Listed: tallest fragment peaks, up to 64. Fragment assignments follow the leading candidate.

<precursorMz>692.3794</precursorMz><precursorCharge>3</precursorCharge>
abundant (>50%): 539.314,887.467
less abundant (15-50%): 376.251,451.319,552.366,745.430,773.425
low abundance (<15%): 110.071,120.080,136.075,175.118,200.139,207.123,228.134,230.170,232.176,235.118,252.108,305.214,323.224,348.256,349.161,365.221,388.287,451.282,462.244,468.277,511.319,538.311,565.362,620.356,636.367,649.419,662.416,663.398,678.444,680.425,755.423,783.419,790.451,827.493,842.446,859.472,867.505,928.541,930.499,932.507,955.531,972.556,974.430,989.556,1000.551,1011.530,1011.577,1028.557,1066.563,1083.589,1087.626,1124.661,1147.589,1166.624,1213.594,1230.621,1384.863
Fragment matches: 110.07 is imm H, 120.08 is imm F, 136.08 is imm Y, 200.14 is internal NL-CO, 207.12 is internal PH-CO, 228.13 is internal NL, 235.12 is internal PH, 252.11 is internal HN, 305.21 is tag ion, 348.26 is a1+, 349.16 is internal PHN, 376.25 is b1+, 451.32 is y1+, 462.24 is internal PHNL, 511.32 is a2+, 539.31 is b2+, 552.37 is y2+, 636.37 is b3+, 662.42 is y3-H2O+, 663.40 is y3-NH3+, 680.43 is y3+, 745.43 is a4+, 773.43 is b4+, 827.49 is y4+, 859.47 is a5+, 887.47 is b5+, 928.54 is y5+, 972.56 is a6+, 1000.55 is b6+, 1011.58 is y6-CH4SO+, 1083.59 is b7-CH4SO+, 1124.66 is y7-CH4SO+, 1147.59 is b7+, 1230.62 is b8-H2O+
Rank 1: [+304.2071]-AYPHNLM[+15.9949]TFQTK[+304.2071]
Probability: 99%
Modified residues: a TMTpro tag on the N-terminus, oxidation on M7 and a TMTpro tag on K12
Elemental formula: C82[13C]14H149N19[15N]4O25S
Monoisotopic mass: 2074.1167 Da
Precursor mass error: -0.1 ppm
Share of listed intensity explained: 79%
Backbone bonds with an ion: 11 of 11
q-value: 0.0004
Protein match: Translocating chain-associated membrane protein 1 (Tram1, Q91V04)
Residues: 155-166
Taxon: Mus musculus
Observed mass: 2074.116 Da
Order not shown by the fragments: none

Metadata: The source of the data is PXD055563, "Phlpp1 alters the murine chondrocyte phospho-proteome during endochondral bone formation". The origin of the sample is Mus musculus. The sample: material: chondrocytes; extract: total protein (unenriched); fraction: 01. Digestion of the proteins employed trypsin. Mass spectrometer used: Orbitrap Fusion Lumos.